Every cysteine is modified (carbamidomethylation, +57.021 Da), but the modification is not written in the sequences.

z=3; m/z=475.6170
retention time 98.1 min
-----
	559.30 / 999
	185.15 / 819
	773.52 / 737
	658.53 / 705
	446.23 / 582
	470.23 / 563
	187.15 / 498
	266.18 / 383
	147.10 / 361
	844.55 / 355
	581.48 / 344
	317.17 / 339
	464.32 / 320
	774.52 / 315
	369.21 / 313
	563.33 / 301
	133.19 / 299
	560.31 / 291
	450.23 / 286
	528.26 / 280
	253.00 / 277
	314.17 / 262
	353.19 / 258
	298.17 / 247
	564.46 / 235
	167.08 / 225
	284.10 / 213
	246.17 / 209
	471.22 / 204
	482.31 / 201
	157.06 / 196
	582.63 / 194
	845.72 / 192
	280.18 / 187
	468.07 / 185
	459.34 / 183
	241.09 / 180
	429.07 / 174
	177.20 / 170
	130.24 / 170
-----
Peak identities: 147.10 (y1 +K), 246.17 (y2 +V), 317.17 (y3 +A), 446.23 (y4 +E), 559.30 (y5 +I), 658.53 (y6 +V), 773.52 (y7 +D), 844.55 (y8 +A), 185.15 (b2 +LA), 298.17 (b3 +L), 482.31 (b5 +PS), 167.08 (b2-H2O), 464.32 (b5-H2O), 563.33 (b6-H2O), 157.06 (a2), 280.18 (b3-H2O or y5++), 581.48 (b6 or b12-H2O++), 560.31 (y5 iso1), 774.52 (y7 iso1), 845.72 (y8 iso1)
Suggested sequence: LALPSVADVIEAVK - very strong
Modified residues: none; Formula: C65H113N15O20; Theoretical neutral mass: 1423.8286 Da; Precursor error: +0.4 ppm; Intensity explained: 60%; Bonds covered: 11 of 13; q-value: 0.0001

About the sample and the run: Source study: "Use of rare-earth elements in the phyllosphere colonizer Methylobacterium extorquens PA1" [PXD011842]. Origin (species): Methylorubrum extorquens PA1. Conditions of this sample: strain: PA1; material: bacterial cells; setting: in planta (Arabidopsis thaliana phyllosphere). Proteins were subjected to digestion with trypsin. MS/MS on Orbitrap Fusion, fragmentation by HCD. Fragment m/z values are accurate only to about 0.5.